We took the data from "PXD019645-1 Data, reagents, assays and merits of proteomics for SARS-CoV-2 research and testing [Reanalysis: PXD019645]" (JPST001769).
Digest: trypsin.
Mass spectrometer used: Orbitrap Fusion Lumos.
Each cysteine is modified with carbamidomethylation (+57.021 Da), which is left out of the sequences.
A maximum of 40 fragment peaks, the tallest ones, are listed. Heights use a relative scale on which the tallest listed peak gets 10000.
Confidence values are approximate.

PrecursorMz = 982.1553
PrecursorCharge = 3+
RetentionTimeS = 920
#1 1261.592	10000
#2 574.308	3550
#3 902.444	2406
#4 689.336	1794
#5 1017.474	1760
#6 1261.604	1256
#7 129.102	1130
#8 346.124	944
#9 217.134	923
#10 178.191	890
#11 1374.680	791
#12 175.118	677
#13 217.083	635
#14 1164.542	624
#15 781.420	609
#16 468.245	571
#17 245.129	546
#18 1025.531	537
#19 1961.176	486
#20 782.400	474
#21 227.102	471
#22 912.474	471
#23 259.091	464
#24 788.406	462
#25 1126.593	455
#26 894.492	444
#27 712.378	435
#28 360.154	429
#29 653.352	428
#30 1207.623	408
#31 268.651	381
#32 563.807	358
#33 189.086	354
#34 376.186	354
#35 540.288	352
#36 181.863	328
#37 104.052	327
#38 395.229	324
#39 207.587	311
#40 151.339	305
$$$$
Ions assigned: y1 +R = 175.118, y5 = 574.308, y6 +D = 689.336, y7 +V = 788.406, y8 +N = 902.444, y9 +D = 1017.474, y10 +F = 1164.542, y11 +P = 1261.592, y12 +L = 1374.680, b6 = 653.352, b7 +Q = 781.420, b9 +ML = 1025.531, b10 +T = 1126.593, b10++ = 563.807, int(SE-CO) = 189.086, int(SE) = 217.083, int(PF-CO) = 217.134, int(PE) = 227.102, int(PF) = 245.129, int(EE) = 259.091, int(SEE) = 346.124, int(PFD) = 360.154, int(PELQ) = 468.245, imm M = 104.052
Call: GQKPELQMLTVSEELPFDNVDGGVWR (secure)
Modifications: none | Elemental formula: C130H202N34O42S | Monoisotopic mass: 2943.4437 Da | Precursor mass error: +0.1 ppm | Backbone bonds with an ion: 13 of 25 | Measured neutral mass: 2943.444 Da